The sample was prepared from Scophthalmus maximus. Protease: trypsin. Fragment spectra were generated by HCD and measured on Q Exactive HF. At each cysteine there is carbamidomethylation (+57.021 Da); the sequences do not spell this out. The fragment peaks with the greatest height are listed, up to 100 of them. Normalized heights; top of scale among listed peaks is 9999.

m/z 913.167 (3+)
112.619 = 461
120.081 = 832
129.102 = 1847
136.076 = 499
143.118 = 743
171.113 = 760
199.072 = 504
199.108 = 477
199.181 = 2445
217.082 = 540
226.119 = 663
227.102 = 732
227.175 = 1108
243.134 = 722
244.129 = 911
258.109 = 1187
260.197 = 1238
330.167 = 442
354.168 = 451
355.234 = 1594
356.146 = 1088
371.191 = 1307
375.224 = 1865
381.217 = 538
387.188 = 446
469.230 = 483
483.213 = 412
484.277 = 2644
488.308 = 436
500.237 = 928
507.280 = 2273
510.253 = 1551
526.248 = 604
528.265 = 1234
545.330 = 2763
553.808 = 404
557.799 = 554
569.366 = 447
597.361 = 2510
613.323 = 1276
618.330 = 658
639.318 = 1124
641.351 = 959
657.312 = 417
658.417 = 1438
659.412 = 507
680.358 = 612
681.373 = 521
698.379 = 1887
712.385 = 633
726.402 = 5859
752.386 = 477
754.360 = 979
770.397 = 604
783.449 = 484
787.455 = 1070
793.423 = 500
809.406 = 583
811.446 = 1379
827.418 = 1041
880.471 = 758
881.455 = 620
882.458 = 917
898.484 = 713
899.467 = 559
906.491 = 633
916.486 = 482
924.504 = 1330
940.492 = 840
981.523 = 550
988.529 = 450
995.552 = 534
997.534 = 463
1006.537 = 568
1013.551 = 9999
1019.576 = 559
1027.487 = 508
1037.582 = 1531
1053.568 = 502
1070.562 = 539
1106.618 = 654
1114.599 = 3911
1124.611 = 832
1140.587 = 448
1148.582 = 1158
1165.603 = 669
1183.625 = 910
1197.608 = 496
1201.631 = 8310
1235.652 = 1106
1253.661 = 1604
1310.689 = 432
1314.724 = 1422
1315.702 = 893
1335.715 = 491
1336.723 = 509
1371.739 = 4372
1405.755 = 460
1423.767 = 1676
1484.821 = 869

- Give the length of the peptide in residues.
  25 residues in total.

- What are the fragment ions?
  - internal-LG-CO, 143.118
- internal-LG, 171.113
- internal-SE-H2O, 199.072
- internal-PT, 199.108
- a2, 199.181
- internal-SE, 217.082
- internal-EP, 227.102
- b2, 227.175
- internal-EL, 243.134
- internal-DK, 244.129
- internal-QE, 258.109
- y2, 260.197
- internal-LSE, 330.167
- b3, 355.234
- internal-PEE, 356.146
- internal-IQE, 371.191
- y3, 375.224
- internal-SELG, 387.188
- internal-ELEP, 469.230
- b4, 484.277
- y4, 488.308
- internal-QELE, 500.237
- y9++, 507.280
- internal-PEELG, 526.248
- internal-PTLSE, 528.265
- y5, 545.330
- y10++, 557.799
- a5, 569.366
- b5, 597.361
- internal-PTLSEL, 641.351
- y6, 658.417
- b6, 726.402
- y7, 787.455
- y8-H2O, 898.484
- y8-NH3, 899.467
- b8-H2O, 906.491
- b8, 924.504
- y19-H2O++, 997.534
- y19++, 1006.537
- y9, 1013.551
- b9-H2O, 1019.576
- b9, 1037.582
- b10-H2O, 1106.618
- y10, 1114.599
- b10, 1124.611
- y11-H2O, 1183.625
- y11, 1201.631
- b11-H2O, 1235.652
- b11, 1253.661
- y12, 1314.724
- y13, 1371.739
- b13-H2O, 1405.755
- b13, 1423.767
- y14, 1484.821

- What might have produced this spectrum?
  LIQELEPTLSELGISTPEELGIDKL, probability 99%

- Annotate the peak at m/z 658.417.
  m/z: 658.417 | Ion: y6 | Description: the last 6 residues (LGIDKL), charge 1+

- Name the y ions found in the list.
  y2, y3, y4, y5, y6, y7, y9, y10, y11, y12, y13, y14 and y19.

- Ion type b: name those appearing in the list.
  b2, b3, b4, b5, b6, b8, b9, b10, b11 and b13.

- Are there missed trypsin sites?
  No cut occurred after K24, so the count is 1.